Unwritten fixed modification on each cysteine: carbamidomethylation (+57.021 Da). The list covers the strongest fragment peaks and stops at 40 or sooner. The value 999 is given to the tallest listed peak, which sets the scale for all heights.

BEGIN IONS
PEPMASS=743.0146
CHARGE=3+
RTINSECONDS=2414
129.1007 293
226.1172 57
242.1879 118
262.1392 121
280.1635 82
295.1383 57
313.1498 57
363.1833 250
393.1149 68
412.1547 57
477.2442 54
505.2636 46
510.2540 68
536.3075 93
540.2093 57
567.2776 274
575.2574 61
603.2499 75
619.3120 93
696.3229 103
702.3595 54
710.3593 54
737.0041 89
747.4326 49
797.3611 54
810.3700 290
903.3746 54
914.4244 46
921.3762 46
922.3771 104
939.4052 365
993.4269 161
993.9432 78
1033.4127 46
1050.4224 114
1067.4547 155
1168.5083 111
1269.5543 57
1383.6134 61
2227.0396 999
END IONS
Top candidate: LKPQS[+79.9663]PLGGTTQENEGFTDK
Confidence: very high, 99%
Mods: phosphorylation on S5
Elemental formula: C92H148N25O37P
Calculated mass: 2226.0206 Da
Matched intensity: 60%
Bond coverage: 13 of 19
Neutral mass: 2226.022 Da
Assignments: 129.1007 = y1-H2O | 226.1172 = internal-PQ | 242.1879 = b2 | 262.1392 = y2 | 363.1833 = y3 | 393.1149 = internal-PQS[+79.9663] | 510.2540 = y4 | 567.2776 = y5 | 603.2499 = internal-PQS[+79.9663]PL | 696.3229 = y6 | 710.3593 = precursor-H3PO4+++ | 737.0041 = precursor-H2O+++ | 797.3611 = y15++ | 810.3700 = y7 | 922.3771 = y8-NH3 | 939.4052 = y8 | 993.4269 = y18++ | 1050.4224 = y9-NH3 | 1067.4547 = y9 | 1168.5083 = y10 | 1269.5543 = y11 | 1383.6134 = y13

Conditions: Sample: Arabidopsis thaliana. Digestion enzyme: trypsin. For these measurements the instrument was TripleTOF 5600.